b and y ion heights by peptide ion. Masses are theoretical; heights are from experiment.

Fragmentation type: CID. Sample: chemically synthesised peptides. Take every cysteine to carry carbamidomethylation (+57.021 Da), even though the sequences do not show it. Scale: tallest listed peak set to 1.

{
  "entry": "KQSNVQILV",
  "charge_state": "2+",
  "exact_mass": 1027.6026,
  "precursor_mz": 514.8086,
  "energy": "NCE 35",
  "productMz": [231.170, 257.161, 279.156, 343.185, 344.193, 344.254, 399.727, 456.269, 458.236, 472.313, 557.304, 571.381, 685.363, 685.424, 772.456, 798.447, 900.515, 911.531],
  "int": [0.17, 0.01, 0.01, 0.02, 0.05, 0.05, 0.31, 1.00, 0.02, 0.08, 0.12, 0.01, 0.13, 0.13, 0.01, 0.49, 0.01, 0.08],
  "annotation": ["y2", "b2", "b5^2", "b6^2", "b3", "y3", "b7^2", "b8^2", "b4", "y4", "b5", "y5", "b6", "y6", "y7", "b7", "y8", "b8"]
}

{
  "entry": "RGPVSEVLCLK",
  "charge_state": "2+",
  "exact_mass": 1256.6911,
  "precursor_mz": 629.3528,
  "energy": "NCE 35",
  "productMz": [214.130, 249.145, 260.197, 311.183, 363.201, 381.215, 410.251, 419.743, 420.228, 474.265, 497.283, 522.792, 533.312, 551.302, 556.300, 626.326, 632.380, 725.394, 761.423, 838.478, 848.455, 947.523, 998.509, 1044.576, 1101.597, 1111.593],
  "int": [0.01, 0.02, 0.18, 0.03, 0.12, 0.03, 0.09, 0.10, 0.45, 0.08, 0.45, 0.05, 0.29, 0.05, 0.11, 0.01, 0.01, 0.65, 0.04, 0.85, 0.14, 0.01, 1.00, 0.07, 0.14, 0.67],
  "annotation": ["b2", "b5^2", "y2", "b3", "b7^2", "y6^2", "b4", "b8^2", "y3", "y8^2", "b5", "y9^2", "y4", "y10^2", "b10^2", "b6", "y5", "b7", "y6", "b8", "y7", "y8", "b9", "y9", "y10", "b10"]
}

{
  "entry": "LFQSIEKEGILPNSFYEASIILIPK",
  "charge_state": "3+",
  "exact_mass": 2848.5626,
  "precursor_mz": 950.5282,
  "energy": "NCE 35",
  "productMz": [357.250, 389.218, 392.271, 427.789, 470.334, 476.250, 488.261, 492.310, 573.314, 583.418, 589.334, 629.856, 647.376, 678.382, 696.502, 718.377, 783.534, 796.440, 846.472, 852.454, 852.982, 854.571, 909.524, 975.515, 983.614, 998.507, 1002.556, 1032.536, 1034.025, 1066.604, 1077.541, 1131.125, 1134.083, 1145.620, 1146.677, 1187.667, 1190.625, 1231.183, 1247.167, 1258.704, 1293.745, 1295.212, 1303.709, 1355.757, 1368.747, 1380.777, 1469.800, 1494.820, 1556.832, 1591.873, 1703.900, 1704.957, 1866.964],
  "int": [0.14, 0.06, 0.01, 0.02, 0.08, 0.02, 0.01, 0.02, 0.06, 0.14, 0.04, 0.05, 0.02, 0.03, 0.06, 0.08, 0.13, 1.00, 0.04, 0.11, 0.60, 0.27, 0.07, 0.05, 0.19, 0.06, 0.06, 0.07, 0.11, 0.08, 0.08, 0.33, 0.10, 0.39, 0.47, 0.04, 0.45, 0.14, 0.77, 0.63, 0.07, 0.23, 0.79, 0.01, 0.03, 0.07, 0.01, 0.01, 0.01, 0.13, 0.02, 0.01, 0.01],
  "annotation": ["y3", "b3", "y7^2", "y8^2", "y4", "b4", "b8^2", "y9^2", "b10^2", "y5", "b5", "b11^2", "y11^2", "b12^2", "y6", "b6", "y7", "y14^2", "b7", "b15^2", "y15^2", "y8", "y16^2", "b8", "y9", "b17^2", "y18^2", "b9", "b18^2", "y19^2", "b19^2", "y20^2", "b20^2", "b10", "y10", "y21^2", "b21^2", "y22^2", "b22^2", "b11", "y11", "y23^2", "b23^2", "b12", "y24^2", "y12", "b13", "y13", "b14", "y14", "b15", "y15", "b16"]
}